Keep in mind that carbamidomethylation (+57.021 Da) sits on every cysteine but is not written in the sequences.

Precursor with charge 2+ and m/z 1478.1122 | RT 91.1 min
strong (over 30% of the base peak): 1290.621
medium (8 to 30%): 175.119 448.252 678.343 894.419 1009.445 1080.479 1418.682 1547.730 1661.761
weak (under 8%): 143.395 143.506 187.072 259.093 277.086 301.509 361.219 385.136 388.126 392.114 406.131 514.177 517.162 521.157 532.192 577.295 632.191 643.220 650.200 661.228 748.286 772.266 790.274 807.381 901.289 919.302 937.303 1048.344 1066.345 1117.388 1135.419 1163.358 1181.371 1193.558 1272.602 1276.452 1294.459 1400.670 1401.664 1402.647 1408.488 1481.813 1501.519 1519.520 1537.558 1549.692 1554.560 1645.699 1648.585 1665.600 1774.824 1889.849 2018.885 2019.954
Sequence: ESGEEEEM[Oxidation]EDLNEQPLADSETESSVR
Reliability: secure, 99%
Runners-up: -
Elemental formula: C116H183N31O57S; Precursor error: +0.1 ppm; Bonds covered: 20 of 25; Protein match: Thioredoxin related transmembrane protein 4 (TMX4, A0A8V0Z5Y9); Observed mass: 2954.210 Da
Annotated peaks: y1 175.119, int. GE 187.072, int. EE 259.093, int. EM[Oxidation] 277.086, y3 361.219, b4-18 385.136, int. M[Oxidation]ED 392.114, int. EEM[Oxidation] 406.131, y4 448.252, b5-18 514.177, int. EM[Oxidation]ED 521.157, b5 532.192, y5 577.295, b6-18 643.220, b6 661.228, y6 678.343, b7-18 772.266, b7 790.274, y7 807.381, y8 894.419, b8-18 919.302, b8 937.303, y9 1009.445, b9-18 1048.344, b9 1066.345, y10 1080.479, b10-18 1163.358, b10 1181.371, y11 1193.558, y12-18 1272.602, b11-18 1276.452, y12 1290.621, b11 1294.459, y13-18 1400.670, y13-17 1401.664, b12 1408.488, y13 1418.682, b13-18 1519.520, b13 1537.558, y14 1547.730, b14-17 1648.585, y15 1661.761, b14 1665.600, y16 1774.824, y17 1889.849, y18 2018.885

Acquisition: The sample: organism: Gallus gallus; fraction: high-pH fraction 7. Protease used: trypsin. Tandem mass spectra were obtained on Q Exactive by means of HCD fragmentation.